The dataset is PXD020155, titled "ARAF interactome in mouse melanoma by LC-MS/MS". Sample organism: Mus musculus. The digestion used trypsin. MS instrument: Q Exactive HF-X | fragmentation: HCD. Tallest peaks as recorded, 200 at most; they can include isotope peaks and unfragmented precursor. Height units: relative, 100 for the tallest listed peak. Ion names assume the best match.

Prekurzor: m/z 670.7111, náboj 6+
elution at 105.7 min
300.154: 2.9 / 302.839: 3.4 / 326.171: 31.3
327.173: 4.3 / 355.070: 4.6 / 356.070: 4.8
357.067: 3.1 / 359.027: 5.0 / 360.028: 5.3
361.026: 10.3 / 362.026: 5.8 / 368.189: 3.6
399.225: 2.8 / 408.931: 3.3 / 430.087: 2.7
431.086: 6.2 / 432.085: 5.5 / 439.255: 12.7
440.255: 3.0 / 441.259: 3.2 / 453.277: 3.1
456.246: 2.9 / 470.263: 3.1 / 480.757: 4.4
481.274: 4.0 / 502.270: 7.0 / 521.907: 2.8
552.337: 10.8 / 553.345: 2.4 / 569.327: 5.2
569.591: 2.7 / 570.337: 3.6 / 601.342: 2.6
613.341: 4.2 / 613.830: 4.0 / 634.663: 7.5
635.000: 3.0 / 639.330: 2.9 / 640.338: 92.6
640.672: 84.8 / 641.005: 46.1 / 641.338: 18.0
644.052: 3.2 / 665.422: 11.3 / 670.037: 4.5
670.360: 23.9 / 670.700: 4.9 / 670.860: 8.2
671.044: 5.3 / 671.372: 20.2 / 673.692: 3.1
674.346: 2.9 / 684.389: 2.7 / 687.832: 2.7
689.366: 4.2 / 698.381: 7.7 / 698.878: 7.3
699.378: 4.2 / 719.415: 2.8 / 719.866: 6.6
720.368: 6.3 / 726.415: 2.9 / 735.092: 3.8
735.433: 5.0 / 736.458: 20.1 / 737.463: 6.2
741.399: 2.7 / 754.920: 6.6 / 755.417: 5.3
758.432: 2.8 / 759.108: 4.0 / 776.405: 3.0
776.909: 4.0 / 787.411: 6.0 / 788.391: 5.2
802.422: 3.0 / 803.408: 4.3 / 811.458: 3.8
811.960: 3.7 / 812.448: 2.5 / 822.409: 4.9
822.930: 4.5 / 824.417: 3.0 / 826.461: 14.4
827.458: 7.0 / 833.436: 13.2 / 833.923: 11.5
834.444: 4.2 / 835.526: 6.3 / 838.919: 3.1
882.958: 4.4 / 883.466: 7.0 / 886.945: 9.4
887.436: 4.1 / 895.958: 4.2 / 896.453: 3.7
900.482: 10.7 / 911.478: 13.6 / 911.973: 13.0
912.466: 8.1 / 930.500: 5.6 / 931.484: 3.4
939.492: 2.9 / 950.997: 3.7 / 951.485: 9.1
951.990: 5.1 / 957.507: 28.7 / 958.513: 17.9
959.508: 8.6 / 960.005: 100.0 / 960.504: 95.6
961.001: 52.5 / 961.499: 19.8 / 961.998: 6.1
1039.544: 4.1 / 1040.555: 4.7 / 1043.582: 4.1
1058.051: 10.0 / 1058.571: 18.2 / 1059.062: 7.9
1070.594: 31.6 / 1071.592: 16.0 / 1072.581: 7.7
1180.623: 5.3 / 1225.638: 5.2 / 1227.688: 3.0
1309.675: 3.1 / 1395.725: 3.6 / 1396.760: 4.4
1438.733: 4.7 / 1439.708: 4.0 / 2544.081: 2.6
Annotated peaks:
LDA internal	300.154
PLD internal	326.171
PLD internal isotope	327.173
b4	399.225
IPLD internal	439.255
IPLD internal isotope	440.255
VNIE internal	456.246
b5	470.263
PGVNI internal	481.274
KEMI internal	502.270
PLDLL internal	552.337
PLDLL internal isotope	553.345
b6	569.327
y16 3+	640.338
y16 3+ isotope	640.672
y16 3+ 2nd isotope	641.005
y16 3+ 3rd isotope	641.338
PLDLLL internal	665.422
y5	689.366
b13 2+	698.381
b13 2+ isotope	698.878
b13 2+ 2nd isotope	699.378
y11 2+	719.866
y11 2+ isotope	720.368
b14 2+	754.920
b14 2+ isotope	755.417
y12 2+	776.405
y12 2+ isotope	776.909
b15 2+	811.458
b15 2+ isotope	811.960
y13-H2O 2+	824.417
b8	826.461
b8 isotope	827.458
y13 2+	833.436
y14 2+	882.958
y14 2+ isotope	883.466
y15 2+	911.478
y15 2+ isotope	911.973
y7	930.500
b9-H2O	939.492
y16-H2O 2+	950.997
y16-NH3 2+	951.485
y16-NH3 2+ isotope	951.990
b9	957.507
b9 isotope	958.513
b9 2nd isotope	959.508
y16 2+	960.005
y16 2+ isotope	960.504
y16 2+ 2nd isotope	961.001
y16 2+ 3rd isotope	961.499
y8	1043.582
y18 2+	1058.051
b10	1070.594
b10 isotope	1071.592
y9	1180.623
y10	1309.675
y11	1438.733
Likeliest peptide: GILDAVKEMIPLDLLLAVPVPGVNIEEHLQLRQEEK [99%]
Mods: none
Chemical formula: C181H304N46O54S
Calculated mass: 4018.2177 Da
Error: +1.3 ppm
Bond coverage: 21 of 35
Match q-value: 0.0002
Species: Mus musculus
Neutral mass: 4018.223 Da
Order not fixed by the main ion series: G1-D4, K7-E8, P11-D13, L16-V18, P19-V20, Q30-L31, R32-K36